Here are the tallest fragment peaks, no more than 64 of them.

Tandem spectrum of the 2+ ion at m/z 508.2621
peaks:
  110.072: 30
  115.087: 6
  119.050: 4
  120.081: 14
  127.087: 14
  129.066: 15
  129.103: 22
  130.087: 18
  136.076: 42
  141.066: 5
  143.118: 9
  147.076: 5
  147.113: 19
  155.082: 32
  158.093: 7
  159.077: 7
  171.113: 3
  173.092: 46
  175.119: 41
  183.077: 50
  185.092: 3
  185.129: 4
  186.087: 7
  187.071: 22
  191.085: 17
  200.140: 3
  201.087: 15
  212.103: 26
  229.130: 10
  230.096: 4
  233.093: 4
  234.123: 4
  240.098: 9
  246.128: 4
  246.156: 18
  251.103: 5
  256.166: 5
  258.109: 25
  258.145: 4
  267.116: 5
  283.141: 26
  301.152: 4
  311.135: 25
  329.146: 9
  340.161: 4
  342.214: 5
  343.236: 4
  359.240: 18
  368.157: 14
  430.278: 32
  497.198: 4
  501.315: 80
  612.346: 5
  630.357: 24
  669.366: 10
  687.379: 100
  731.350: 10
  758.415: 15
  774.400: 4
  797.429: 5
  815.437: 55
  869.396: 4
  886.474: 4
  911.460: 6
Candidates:
  EAGAGEAALAR	0.99
Mods: none; Molecular formula: C41H70N14O16; Theoretical neutral mass: 1014.5094 Da; Precursor mass error: +0.2 ppm; Intensity explained: 66%; Backbone bonds with an ion: 10 of 10; Neutral mass: 1014.510 Da; Order not fixed by the main ion series: none
Ion assignments: 129.066 [internal AG], 158.093 [y1-NH3], 159.077 [internal GE-CO], 173.092 [a2], 175.119 [y1], 183.077 [b2-H2O], 185.129 [internal AL], 186.087 [internal GAG], 187.071 [internal GE], 201.087 [b2], 229.130 [y2-NH3], 240.098 [b3-H2O], 246.156 [y2], 256.166 [internal AAL], 258.109 [b3], 301.152 [a4], 311.135 [b4-H2O], 329.146 [b4], 342.214 [y3-NH3], 359.240 [y3], 368.157 [b5-H2O], 430.278 [y4], 497.198 [b6-H2O], 501.315 [y5], 612.346 [y6-H2O], 630.357 [y6], 669.366 [y7-H2O], 687.379 [y7], 758.415 [y8], 797.429 [y9-H2O], 815.437 [y9], 886.474 [y10]

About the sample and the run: Species in the dataset: Spodoptera frugiperda and Trichoplusia ni. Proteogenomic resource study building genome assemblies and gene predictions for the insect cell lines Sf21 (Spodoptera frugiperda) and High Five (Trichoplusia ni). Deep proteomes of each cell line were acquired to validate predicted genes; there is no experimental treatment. Sample conditions: strain: Sf21; material: cells; extract: tryptic peptides, high pH reversed-phase prefractionated; method: MaxQuant Andromeda peak list, HCD FTMS. Digestion of the proteins employed trypsin. These are deconvoluted peaks, so an ion of higher charge, the precursor included, can appear at its 1+ m/z.